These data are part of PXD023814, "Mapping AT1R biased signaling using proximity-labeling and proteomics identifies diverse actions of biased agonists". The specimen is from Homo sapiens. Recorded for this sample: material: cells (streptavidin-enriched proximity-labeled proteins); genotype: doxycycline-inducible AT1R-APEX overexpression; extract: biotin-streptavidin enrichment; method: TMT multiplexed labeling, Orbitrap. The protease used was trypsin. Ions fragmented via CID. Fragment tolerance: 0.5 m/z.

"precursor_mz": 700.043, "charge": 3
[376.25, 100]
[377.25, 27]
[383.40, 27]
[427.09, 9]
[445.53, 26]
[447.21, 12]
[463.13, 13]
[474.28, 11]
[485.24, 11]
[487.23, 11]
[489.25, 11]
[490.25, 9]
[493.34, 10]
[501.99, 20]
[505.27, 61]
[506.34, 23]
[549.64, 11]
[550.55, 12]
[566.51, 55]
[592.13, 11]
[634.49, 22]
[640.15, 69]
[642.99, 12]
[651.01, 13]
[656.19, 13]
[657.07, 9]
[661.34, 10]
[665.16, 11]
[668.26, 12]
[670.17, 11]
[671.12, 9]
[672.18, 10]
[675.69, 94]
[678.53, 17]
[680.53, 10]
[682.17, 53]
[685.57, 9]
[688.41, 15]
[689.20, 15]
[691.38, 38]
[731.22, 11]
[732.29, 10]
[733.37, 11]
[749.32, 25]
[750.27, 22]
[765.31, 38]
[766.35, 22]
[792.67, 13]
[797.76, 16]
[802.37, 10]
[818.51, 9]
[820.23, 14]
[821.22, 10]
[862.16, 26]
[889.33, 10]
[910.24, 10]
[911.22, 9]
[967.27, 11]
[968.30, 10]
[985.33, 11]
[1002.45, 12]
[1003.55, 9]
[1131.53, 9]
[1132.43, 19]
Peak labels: [(376.25, "y1"), (377.25, "y1 iso1"), (485.24, "b3"), (487.23, "y2-H2O"), (501.99, "b8 2+"), (505.27, "y2"), (506.34, "y2 iso1"), (566.51, "b9 2+"), (640.15, "b10 2+"), (675.69, "b11 2+"), (749.32, "y4"), (802.37, "y5-H2O"), (818.51, "b6"), (862.16, "b14 2+"), (1002.45, "b8"), (1003.55, "b8 iso1"), (1131.53, "b9")]
Candidate: (+229.16)-LAAFADALEFADEEK(+229.16)
Estimated probability: 99%
PTMs: a TMT 6/10/11-plex tag on the N-terminus and a TMT 6/10/11-plex tag on K15
Formula: C90[13C]8H150N18[15N]2O30
Calculated mass: 2097.1036 Da
Intensity explained: 45%
Bond coverage: 8 of 14
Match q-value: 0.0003
Source protein: Polynucleotide 5'-hydroxyl-kinase NOL9 (NOL9, Q5SY16)
Protein's organism: Homo sapiens
Order taken from the database: L1-A3, F4-D6, A7-L8, D12-E13